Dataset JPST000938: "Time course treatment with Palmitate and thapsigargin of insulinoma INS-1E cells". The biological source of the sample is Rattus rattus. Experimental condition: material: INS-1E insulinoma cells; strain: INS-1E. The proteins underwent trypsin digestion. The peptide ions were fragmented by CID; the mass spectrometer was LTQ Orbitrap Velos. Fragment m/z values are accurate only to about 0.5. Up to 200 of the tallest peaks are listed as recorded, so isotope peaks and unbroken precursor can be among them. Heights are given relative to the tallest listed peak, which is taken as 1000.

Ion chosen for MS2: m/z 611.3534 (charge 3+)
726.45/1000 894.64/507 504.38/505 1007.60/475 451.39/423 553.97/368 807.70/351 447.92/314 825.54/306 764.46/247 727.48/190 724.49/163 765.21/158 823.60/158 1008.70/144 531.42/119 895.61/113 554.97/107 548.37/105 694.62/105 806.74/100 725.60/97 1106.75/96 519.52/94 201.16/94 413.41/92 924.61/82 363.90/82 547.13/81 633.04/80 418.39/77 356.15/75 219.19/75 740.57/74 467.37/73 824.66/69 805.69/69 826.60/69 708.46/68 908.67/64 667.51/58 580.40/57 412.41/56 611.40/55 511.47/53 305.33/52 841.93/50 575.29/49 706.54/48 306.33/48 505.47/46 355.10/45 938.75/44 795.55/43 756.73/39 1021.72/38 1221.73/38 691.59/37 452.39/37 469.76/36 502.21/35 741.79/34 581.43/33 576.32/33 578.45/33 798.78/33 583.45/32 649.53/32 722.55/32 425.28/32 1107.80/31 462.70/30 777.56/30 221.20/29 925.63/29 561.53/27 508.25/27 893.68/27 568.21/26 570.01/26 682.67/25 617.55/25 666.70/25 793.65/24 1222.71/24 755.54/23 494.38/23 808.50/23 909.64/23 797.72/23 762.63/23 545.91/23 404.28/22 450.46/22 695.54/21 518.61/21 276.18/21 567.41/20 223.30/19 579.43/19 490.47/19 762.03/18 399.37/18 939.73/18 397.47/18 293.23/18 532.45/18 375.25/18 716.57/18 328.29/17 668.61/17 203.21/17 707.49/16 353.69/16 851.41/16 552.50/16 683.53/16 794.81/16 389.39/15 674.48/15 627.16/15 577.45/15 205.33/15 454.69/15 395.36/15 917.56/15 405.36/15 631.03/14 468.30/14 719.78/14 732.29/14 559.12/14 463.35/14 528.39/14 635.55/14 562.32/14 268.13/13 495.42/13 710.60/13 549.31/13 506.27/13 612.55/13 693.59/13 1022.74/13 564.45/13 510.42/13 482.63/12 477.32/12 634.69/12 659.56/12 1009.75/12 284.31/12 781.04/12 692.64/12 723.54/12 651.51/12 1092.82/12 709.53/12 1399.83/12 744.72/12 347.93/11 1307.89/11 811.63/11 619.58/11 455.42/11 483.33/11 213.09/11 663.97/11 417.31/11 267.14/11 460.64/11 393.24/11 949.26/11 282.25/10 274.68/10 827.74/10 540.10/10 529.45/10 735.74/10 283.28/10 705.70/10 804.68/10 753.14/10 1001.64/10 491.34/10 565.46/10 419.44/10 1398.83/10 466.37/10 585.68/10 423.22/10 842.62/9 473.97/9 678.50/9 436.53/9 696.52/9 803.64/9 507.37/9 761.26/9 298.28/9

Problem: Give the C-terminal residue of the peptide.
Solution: Lysine, K.

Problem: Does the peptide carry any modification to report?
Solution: Yes, report an iTRAQ 8-plex tag on the N-terminus, carbamidomethylation on C9 and an iTRAQ 8-plex tag on K10.

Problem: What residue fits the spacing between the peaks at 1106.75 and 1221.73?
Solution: The residue mass of aspartate (D) is 115.03, which matches the gap of 114.98.

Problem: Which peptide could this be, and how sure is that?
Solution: [+304.2054]-LLYEALVDC[+57.0215]K[+304.2054] (prob. 99%)

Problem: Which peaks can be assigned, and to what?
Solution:
726.45: y3
894.64: b5
504.38: b6²⁺
1007.60: b6
451.39: y1
553.97: b7²⁺
447.92: b5²⁺
825.54: y4
727.48: y3+i
823.60: b4
1008.70: b6+i
531.42: b2
895.61: b5+i
694.62: b3
1106.75: b7
413.41: y4²⁺
363.90: y3²⁺
418.39: b1
824.66: b4+i
826.60: y4+i
938.75: y5
1221.73: b8
691.59: b9²⁺
452.39: y1+i
1107.80: b7+i
570.01: y7²⁺
1222.71: b8+i
695.54: b3+i
939.73: y5+i
532.45: b2+i
419.44: b1+i

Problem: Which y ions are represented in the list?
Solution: y1, y3, y4, y5 and y7.